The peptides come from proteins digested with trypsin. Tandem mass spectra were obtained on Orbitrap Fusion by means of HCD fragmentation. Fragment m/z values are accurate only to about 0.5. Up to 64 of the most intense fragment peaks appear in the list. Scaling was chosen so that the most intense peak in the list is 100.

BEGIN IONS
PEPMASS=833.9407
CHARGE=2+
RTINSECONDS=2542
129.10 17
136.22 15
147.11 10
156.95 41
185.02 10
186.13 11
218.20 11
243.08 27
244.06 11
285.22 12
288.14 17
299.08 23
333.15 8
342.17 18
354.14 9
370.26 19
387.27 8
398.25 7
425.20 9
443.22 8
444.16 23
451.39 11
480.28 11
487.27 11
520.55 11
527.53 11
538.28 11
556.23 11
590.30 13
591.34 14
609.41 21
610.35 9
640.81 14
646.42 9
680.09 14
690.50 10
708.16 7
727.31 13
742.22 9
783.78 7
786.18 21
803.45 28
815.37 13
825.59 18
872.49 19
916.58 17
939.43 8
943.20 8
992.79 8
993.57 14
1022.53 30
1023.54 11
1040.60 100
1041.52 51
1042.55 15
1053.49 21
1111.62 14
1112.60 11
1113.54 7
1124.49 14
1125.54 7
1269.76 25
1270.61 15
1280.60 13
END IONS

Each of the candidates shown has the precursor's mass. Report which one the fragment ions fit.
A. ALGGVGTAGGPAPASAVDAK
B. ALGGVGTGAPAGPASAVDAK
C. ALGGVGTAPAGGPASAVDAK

Candidate C. Matches (b and y ions) = 13 for A, 14 for B and 16 for C.

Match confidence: confident, 99%
Annotated peaks: 129.10 y1-H2O, 147.11 y1, 156.95 a2, 185.02 b2, 218.20 y2, 299.08 b4, 333.15 y3, 370.26 a5, 398.25 b5, 538.28 b7-H2O, 556.23 b7, 590.30 y6, 609.41 b8-H2O, 610.35 b8-H2O isotope, 742.22 y18 2+, 815.37 y9, 872.49 y10, 1022.53 y12-H2O, 1023.54 y12-H2O isotope, 1040.60 y12, 1041.52 y12 isotope, 1111.62 y13, 1112.60 y13 isotope, 1269.76 y15, 1270.61 y15 isotope